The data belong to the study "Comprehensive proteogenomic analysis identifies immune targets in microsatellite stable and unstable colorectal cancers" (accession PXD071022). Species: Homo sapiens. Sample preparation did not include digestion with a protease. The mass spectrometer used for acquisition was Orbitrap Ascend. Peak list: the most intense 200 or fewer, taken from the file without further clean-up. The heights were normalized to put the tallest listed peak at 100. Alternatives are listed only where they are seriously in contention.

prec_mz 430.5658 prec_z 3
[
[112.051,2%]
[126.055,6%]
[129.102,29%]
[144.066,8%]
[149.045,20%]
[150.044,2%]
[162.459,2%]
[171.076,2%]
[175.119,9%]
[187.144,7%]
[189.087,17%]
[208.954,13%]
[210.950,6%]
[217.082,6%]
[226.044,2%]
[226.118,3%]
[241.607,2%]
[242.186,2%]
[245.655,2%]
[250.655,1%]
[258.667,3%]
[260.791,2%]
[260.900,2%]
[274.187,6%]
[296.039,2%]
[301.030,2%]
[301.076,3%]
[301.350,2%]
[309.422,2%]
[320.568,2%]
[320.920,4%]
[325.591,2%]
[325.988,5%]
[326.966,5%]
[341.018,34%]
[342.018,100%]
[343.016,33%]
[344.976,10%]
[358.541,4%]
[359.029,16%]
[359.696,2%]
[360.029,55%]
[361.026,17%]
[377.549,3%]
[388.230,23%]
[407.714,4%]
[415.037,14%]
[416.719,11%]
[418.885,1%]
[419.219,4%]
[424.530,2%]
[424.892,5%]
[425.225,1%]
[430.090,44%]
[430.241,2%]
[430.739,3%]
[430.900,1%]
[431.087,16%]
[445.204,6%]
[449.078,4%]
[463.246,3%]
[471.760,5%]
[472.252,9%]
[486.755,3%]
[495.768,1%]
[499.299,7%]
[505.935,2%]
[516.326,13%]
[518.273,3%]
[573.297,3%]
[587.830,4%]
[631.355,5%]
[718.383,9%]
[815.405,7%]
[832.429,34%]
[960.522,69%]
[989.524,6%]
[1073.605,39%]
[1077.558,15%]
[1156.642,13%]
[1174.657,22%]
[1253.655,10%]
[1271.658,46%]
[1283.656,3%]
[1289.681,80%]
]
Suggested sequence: DTIKNSDKNVR
Confidence in the match: 99%
Modified residues: none
Monoisotopic mass: 1288.6735 Da
Cleavages seen: 10 of 10
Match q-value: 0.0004
From protein: Telomere-associated protein RIF1 (RIF1, Q5UIP0)
Position in protein: 106-116
Measured neutral mass: 1288.676 Da
Explained peaks: 175.119 -> y1+, 274.187 -> y2+, 388.230 -> y3+, 516.326 -> y4+, 258.667 -> y4++, 631.355 -> y5+, 718.383 -> y6+, 359.696 -> y6++, 832.429 -> y7+, 416.719 -> y7++, 960.522 -> y8+, 1073.605 -> y9+, 358.541 -> y9+++, 1174.657 -> y10+, 587.830 -> y10++, 217.082 -> b2+, 499.299 -> y4-NH3+, 815.405 -> y7-NH3+, 407.714 -> y7-H2O++, 471.760 -> y8-H2O++, 472.252 -> y8-NH3++, 1156.642 -> y10-H2O+, 189.087 -> a2+, 424.892 -> precursor-NH3+++, 1289.681 -> precursor+, 445.204 -> int KNSD, 425.225 -> precursor-NH3+++ isotope